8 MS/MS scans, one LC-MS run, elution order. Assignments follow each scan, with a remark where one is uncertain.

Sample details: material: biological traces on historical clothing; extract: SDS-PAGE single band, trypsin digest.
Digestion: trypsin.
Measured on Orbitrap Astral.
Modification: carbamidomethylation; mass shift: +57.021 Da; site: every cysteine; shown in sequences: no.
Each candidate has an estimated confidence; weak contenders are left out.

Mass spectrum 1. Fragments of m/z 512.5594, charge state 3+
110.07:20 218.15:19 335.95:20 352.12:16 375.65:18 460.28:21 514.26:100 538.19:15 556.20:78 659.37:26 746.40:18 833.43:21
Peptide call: HSDTDM[+15.9949]SSAQEIAK - tentative; alternatively HSDTDM[+15.9949]SSAQELAK - doubtful
Precursor neutral mass: 1534.656 Da
Assignments, assuming the first:
110.07 20 Imm-H
218.15 19 y2
335.95 20 unknown
352.12 16 b6++
375.65 18 unknown
460.28 21 y4
514.26 100 unknown
538.19 15 b5-H2O
556.20 78 b5
659.37 26 y6
746.40 18 y7
833.43 21 y8

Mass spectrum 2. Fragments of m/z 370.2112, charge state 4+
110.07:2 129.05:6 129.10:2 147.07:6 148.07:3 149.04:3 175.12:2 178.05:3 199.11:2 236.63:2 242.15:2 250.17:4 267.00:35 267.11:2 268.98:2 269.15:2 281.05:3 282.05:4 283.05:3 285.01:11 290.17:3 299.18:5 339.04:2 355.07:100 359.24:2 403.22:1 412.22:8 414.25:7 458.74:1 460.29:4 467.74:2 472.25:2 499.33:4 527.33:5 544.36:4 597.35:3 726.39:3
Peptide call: LRGSIQPEHTLAR - tentative; alternatively LRGSLQPEHTLAR - tentative
Precursor neutral mass: 1476.816 Da
Assignments, assuming the first:
110.07 2 Imm-H
129.05 6 unknown
129.10 2 unknown
147.07 6 unknown
148.07 3 unknown
149.04 3 unknown
175.12 2 y1
178.05 3 unknown
199.11 2 unknown
236.63 2 unknown
242.15 2 unknown
250.17 4 unknown
267.00 35 unknown
267.11 2 unknown
268.98 2 unknown
269.15 2 unknown
281.05 3 unknown
282.05 4 unknown
283.05 3 unknown
285.01 11 unknown
290.17 3 y5-H2O++
299.18 5 y5++
339.04 2 unknown
355.07 100 unknown
359.24 2 y3
403.22 1 y7-H2O++
412.22 8 y7++
414.25 7 b4
458.74 1 unknown
460.29 4 y4
467.74 2 y8-NH3++
472.25 2 unknown
499.33 4 a5
527.33 5 b5
544.36 4 unknown
597.35 3 y5
726.39 3 y6

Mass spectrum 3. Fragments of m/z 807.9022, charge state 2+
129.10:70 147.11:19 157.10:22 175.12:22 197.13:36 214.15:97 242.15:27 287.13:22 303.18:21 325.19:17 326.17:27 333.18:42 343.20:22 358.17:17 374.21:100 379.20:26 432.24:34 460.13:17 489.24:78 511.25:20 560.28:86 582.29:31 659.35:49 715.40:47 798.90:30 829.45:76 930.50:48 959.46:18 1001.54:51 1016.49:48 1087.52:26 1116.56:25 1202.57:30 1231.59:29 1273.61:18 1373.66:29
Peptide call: QITANAGDEPSVVADK - confident
PTMs: none | Explained intensity: 47% | Precursor neutral mass: 1613.790 Da
Assignments:
129.10 70 y1-H2O
147.11 19 y1
157.10 22 unknown
175.12 22 unknown
197.13 36 unknown
214.15 97 a2
242.15 27 b2
287.13 22 int TAN
303.18 21 unknown
325.19 17 b3-H2O
326.17 27 b3-NH3
333.18 42 y3
343.20 22 b3
358.17 17 int TANA
374.21 100 unknown
379.20 26 unknown
432.24 34 y4
460.13 17 unknown
489.24 78 unknown
511.25 20 b5-NH3
560.28 86 unknown
582.29 31 b6-NH3
659.35 49 unknown
715.40 47 y7
798.90 30 p-H2O++
829.45 76 unknown
930.50 48 unknown
959.46 18 y9
1001.54 51 unknown
1016.49 48 y10
1087.52 26 y11
1116.56 25 unknown
1202.57 30 unknown
1231.59 29 unknown
1273.61 18 unknown
1373.66 29 y14

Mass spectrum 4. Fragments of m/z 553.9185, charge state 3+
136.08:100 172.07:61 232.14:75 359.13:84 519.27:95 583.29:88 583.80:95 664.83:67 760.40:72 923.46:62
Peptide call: GNCYEIYGLDKDGR - fairly confident
PTMs: only the fixed ones | Explained intensity: 78% | Precursor neutral mass: 1658.734 Da
Assignments:
136.08 100 Imm-Y
172.07 61 b2
232.14 75 y2
359.13 84 unknown
519.27 95 unknown
583.29 88 y10++
583.80 95 y10++ isotope
664.83 67 y11++
760.40 72 y7
923.46 62 y8

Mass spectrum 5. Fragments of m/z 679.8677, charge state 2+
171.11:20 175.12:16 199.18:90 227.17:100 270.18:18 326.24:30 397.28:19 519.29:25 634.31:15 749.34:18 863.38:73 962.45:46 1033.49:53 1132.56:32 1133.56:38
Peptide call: LIVAVNDDASVSR - confident
PTMs: none | Explained intensity: 100% | Precursor neutral mass: 1357.721 Da
Assignments:
171.11 20 int VA
175.12 16 y1
199.18 90 a2
227.17 100 b2
270.18 18 int VAV
326.24 30 b3
397.28 19 b4
519.29 25 y5
634.31 15 y6
749.34 18 y7
863.38 73 y8
962.45 46 y9
1033.49 53 y10
1132.56 32 y11
1133.56 38 y11 isotope

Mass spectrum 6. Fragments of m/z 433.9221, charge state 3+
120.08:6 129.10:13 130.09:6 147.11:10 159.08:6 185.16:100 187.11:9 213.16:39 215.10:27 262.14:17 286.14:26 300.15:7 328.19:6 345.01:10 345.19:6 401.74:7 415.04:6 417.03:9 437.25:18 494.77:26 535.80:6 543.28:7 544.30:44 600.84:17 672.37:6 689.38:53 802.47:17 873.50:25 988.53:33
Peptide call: VLVDALGLKEDK - confident
PTMs: none | Explained intensity: 90% | Precursor neutral mass: 1298.744 Da
Assignments:
120.08 6 unknown
129.10 13 y1-H2O
130.09 6 y1-NH3
147.11 10 y1
159.08 6 unknown
185.16 100 a2
187.11 9 int VD-CO
213.16 39 b2
215.10 27 int VD
262.14 17 y2
286.14 26 int VDA
300.15 7 int DAL
328.19 6 int LVD
345.01 10 unknown
345.19 6 y6++
401.74 7 y7++
415.04 6 unknown
417.03 9 unknown
437.25 18 y8++
494.77 26 y9++
535.80 6 unknown
543.28 7 unknown
544.30 44 y10++
600.84 17 y11++
672.37 6 unknown
689.38 53 y6
802.47 17 y7
873.50 25 y8
988.53 33 y9

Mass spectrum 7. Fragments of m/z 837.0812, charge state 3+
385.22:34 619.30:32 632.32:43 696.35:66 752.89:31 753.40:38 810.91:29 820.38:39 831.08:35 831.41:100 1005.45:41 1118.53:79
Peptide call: RIDKELDAANHQIDEAAEEVSR - tentative; alternatively RIDKELDAANHQLDEAAEEVSR - tentative
Precursor neutral mass: 2508.222 Da
Assignments, assuming the first:
385.22 34 b3
619.30 32 y5
632.32 43 b11++
696.35 66 b12++
752.89 31 b13++
753.40 38 b13++ isotope
810.91 29 unknown
820.38 39 y15++
831.08 35 p-H2O+++
831.41 100 p-NH3+++
1005.45 41 y9
1118.53 79 y10

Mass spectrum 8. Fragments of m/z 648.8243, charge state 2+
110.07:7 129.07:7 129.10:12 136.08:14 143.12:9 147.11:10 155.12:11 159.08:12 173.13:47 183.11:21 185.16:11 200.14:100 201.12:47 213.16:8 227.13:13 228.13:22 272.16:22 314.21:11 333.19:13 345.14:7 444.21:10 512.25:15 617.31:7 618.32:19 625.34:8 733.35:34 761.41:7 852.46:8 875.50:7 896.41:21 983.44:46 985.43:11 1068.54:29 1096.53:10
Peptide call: SLLSYDGLDASR - confident
PTMs: none | Explained intensity: 47% | Precursor neutral mass: 1295.634 Da
Assignments:
110.07 7 unknown
129.07 7 unknown
129.10 12 unknown
136.08 14 Imm-Y
143.12 9 unknown
147.11 10 unknown
155.12 11 unknown
159.08 12 int AS
173.13 47 a2
183.11 21 b2-H2O
185.16 11 unknown
200.14 100 unknown
201.12 47 b2
213.16 8 unknown
227.13 13 unknown
228.13 22 unknown
272.16 22 unknown
314.21 11 b3
333.19 13 y3
345.14 7 unknown
444.21 10 unknown
512.25 15 unknown
617.31 7 unknown
618.32 19 y6
625.34 8 unknown
733.35 34 y7
761.41 7 unknown
852.46 8 unknown
875.50 7 unknown
896.41 21 y8
983.44 46 y9
985.43 11 unknown
1068.54 29 unknown
1096.53 10 y10